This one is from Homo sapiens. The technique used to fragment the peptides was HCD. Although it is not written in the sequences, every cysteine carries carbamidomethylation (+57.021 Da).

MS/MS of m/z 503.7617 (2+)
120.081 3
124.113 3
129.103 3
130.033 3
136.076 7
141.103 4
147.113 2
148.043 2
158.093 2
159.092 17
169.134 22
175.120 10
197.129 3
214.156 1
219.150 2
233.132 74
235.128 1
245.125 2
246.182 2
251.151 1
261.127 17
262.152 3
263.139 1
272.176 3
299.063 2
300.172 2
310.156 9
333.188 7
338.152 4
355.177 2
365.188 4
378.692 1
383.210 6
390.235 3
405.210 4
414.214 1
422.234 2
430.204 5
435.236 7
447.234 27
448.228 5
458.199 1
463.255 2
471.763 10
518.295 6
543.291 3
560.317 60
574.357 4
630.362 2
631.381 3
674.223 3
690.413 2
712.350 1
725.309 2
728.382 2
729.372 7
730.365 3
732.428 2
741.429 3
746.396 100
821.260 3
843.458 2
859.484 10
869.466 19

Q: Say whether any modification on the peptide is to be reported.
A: Yes, the peptide bears oxidation on M1.

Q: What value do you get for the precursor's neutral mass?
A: Result 1005.509 Da; calc: (m/z − 1.00728) × 2.

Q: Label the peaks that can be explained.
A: 158.093 (y1-NH3); 159.092 (imm(W)); 175.120 (y1); 197.129 (b2-CH4SO); 233.132 (a2); 245.125 (y2-NH3); 261.127 (b2); 262.152 (y2); 272.176 (internal LW-CO); 300.172 (internal LW); 333.188 (y3); 365.188 (y6-NH3++); 383.210 (b3-CH4SO); 414.214 (internal WLN); 430.204 (y4-NH3); 447.234 (y4); 471.763 (parent-CH4SO++); 543.291 (y5-NH3); 560.317 (y5); 728.382 (y6-H2O); 729.372 (y6-NH3); 746.396 (y6); 859.484 (y7)

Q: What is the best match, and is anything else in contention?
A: M(+15.99)LWLNASR
Reliability: 99%

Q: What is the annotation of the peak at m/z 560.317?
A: Peak at m/z 560.317, assigned y5: the last 5 residues (LNASR), charge 1+.